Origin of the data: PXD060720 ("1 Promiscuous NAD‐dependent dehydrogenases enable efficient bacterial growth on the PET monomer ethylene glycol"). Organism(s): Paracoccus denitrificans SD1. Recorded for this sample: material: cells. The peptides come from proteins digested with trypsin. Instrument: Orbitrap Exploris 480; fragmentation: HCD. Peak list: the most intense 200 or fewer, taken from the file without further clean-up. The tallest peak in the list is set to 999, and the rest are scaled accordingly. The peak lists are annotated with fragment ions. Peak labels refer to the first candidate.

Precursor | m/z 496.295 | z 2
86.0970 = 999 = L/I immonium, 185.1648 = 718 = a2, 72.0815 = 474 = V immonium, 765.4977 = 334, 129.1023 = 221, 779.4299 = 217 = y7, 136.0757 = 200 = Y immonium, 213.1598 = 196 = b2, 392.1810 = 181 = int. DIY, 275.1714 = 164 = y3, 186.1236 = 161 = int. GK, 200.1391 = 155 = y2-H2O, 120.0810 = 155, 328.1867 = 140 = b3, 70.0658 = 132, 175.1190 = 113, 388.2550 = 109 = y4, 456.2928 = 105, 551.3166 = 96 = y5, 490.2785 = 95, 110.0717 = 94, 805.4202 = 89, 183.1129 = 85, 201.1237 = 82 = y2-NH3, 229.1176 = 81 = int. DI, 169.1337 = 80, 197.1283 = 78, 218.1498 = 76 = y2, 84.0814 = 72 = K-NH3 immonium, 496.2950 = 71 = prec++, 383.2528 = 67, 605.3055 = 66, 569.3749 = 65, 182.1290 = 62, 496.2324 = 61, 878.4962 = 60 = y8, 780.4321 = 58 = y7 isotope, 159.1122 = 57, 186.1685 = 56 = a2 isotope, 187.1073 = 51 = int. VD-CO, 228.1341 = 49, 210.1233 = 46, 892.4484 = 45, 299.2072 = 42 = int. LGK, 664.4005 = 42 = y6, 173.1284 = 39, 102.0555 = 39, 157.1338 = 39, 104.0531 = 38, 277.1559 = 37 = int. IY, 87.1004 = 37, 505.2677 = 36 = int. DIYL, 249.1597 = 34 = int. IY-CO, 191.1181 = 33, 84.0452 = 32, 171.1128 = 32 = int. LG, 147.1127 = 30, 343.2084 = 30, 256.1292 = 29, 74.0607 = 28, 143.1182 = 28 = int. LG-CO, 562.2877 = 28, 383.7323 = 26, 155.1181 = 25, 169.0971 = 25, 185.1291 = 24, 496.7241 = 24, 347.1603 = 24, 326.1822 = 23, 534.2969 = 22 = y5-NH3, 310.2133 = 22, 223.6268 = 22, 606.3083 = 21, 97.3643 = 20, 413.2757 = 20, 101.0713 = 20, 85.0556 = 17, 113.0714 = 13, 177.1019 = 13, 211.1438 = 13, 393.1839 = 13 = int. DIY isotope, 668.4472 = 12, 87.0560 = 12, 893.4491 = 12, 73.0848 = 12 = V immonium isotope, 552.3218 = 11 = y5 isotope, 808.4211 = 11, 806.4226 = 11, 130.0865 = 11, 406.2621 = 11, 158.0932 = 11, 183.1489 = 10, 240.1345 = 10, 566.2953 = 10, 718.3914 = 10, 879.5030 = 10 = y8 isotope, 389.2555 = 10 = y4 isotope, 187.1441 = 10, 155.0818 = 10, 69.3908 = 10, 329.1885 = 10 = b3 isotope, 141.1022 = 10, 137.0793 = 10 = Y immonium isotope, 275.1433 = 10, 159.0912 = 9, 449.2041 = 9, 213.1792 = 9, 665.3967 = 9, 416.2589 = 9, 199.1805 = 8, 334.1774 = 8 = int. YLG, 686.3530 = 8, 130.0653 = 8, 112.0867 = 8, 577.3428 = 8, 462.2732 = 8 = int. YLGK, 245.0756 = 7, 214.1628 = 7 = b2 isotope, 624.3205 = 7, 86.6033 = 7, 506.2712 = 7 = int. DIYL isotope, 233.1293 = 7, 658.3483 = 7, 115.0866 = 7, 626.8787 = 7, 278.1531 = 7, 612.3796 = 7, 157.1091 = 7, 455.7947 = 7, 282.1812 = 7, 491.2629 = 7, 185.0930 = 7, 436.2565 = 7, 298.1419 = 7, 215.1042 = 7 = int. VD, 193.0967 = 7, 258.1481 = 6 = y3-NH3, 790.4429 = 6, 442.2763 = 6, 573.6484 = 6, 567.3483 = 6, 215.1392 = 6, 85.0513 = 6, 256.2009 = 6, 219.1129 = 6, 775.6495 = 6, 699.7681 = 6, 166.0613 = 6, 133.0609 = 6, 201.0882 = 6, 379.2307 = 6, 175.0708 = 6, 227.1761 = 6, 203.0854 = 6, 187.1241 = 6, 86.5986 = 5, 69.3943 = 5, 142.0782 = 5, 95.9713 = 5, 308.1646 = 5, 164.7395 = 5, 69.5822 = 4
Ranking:
1) LVDIYLGKA (prob. 0.99)
Modified residues: none | Theoretical neutral mass: 990.5750 Da | Intensity explained: 59% | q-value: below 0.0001 | Source protein: fructose-bisphosphate aldolase (Pden_1920, A1B3C0) | Species: Paracoccus denitrificans | Observed mass: 990.575 Da | Order not fixed by the main ion series: K8-A9
Probable co-eluting peptide: QVPVLPIAR (2+), giving y1 175.1190, b2 228.1341, y4 456.2928, y5 569.3749, y6 668.4472, y7 765.4977